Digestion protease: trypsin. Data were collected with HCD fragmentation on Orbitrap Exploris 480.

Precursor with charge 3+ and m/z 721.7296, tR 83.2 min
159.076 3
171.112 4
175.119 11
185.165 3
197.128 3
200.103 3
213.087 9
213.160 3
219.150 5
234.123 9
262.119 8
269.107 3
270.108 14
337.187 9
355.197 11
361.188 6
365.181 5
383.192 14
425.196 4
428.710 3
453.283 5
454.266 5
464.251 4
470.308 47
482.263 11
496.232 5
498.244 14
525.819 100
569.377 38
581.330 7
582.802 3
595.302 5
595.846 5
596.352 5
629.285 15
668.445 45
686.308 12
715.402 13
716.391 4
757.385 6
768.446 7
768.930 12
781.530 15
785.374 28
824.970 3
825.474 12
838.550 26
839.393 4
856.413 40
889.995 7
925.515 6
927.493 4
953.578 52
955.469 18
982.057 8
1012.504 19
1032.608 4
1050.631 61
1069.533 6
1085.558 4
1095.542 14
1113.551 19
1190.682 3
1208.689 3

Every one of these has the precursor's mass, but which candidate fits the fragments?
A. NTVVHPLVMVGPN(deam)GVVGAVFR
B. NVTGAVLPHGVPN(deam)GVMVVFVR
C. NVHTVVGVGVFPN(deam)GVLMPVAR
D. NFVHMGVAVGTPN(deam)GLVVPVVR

Option D. Matched fragment ions of the b and y series: 1 for A, 1 for B, 1 for C and 20 for D.

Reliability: near certain
Identified fragments: 525.819 is y(10) 2+, 1050.631 is y(10), 953.578 is y(9), 470.308 is y(4), 668.445 is y(6), 856.413 is b(8), 569.377 is y(5), 785.374 is b(7), 838.550 is y(8), 1012.504 is b(10), 1113.551 is b(11), 629.285 is b(5), 781.530 is y(7), 1095.542 is b(11)-H2O, 270.108 is internal PN(deam)G, 383.192 is internal PN(deam)GL, 498.244 is b(4), 686.308 is b(6), 482.263 is internal PN(deam)GLV, 355.197 is internal VGTP, 175.119 is y(1), 213.087 is internal PN(deam), 234.123 is a(2), 262.119 is b(2), 581.330 is internal PN(deam)GLVV, 361.188 is b(3), 757.385 is a(7), 596.352 is y(12)-H2O 2+ 13C, 595.846 is y(12)-H2O 2+, 453.283 is y(4)-NH3, 171.112 is internal VA, 839.393 is b(8)-NH3, 1085.558 is a(11), 425.196 is internal VHMG, 1208.689 is y(12), 1190.682 is y(12)-H2O, 197.128 is internal VP, 428.710 is b(8) 2+, 269.107 is internal HM, 213.160 is internal LV, 185.165 is internal LV-CO, 159.076 is internal GT